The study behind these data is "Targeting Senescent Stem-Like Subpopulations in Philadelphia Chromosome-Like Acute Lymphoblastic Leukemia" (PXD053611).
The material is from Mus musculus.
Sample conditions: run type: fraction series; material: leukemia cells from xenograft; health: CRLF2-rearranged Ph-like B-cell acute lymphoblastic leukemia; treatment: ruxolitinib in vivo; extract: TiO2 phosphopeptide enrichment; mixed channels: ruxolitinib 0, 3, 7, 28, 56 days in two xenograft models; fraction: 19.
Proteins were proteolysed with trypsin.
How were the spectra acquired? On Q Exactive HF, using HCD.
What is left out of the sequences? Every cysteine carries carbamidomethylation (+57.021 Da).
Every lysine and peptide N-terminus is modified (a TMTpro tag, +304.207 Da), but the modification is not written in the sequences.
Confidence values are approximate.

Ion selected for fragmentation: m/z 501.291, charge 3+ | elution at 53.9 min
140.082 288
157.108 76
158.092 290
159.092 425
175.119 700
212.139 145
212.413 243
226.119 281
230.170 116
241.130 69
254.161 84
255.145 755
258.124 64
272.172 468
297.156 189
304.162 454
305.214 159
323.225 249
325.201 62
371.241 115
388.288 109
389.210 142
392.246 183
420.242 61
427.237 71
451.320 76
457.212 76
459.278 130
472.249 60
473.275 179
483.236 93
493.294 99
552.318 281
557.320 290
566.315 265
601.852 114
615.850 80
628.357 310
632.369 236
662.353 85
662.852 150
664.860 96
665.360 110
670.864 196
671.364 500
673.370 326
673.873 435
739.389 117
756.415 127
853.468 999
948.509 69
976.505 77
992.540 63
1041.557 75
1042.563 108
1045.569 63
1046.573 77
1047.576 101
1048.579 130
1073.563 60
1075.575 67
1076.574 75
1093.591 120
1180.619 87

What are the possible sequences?
  STRPQAWVPR, 99%

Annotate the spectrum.
y1-H2O 157.108 | y1-NH3 158.092 | immonium W 159.092 | y1 175.119 | int. PQ 226.119 | y2-H2O 254.161 | y2-NH3 255.145 | int. AW 258.124 | y2 272.172 | int. PQA 297.156 | tag ion 305.214 | b3++ 325.201 | y3 371.241 | b1 392.246 | y7++ 427.237 | b6++ 473.275 | int. PQAW 483.236 | b2 493.294 | y4 557.320 | b7++ 566.315 | b8++ 615.850 | y5 628.357 | b3-NH3 632.369 | y6-NH3 739.389 | y6 756.415 | y7 853.468 | y8-NH3 992.540 | y9-NH3 1093.591

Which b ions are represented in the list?
b1, b2, b3, b6, b7 and b8.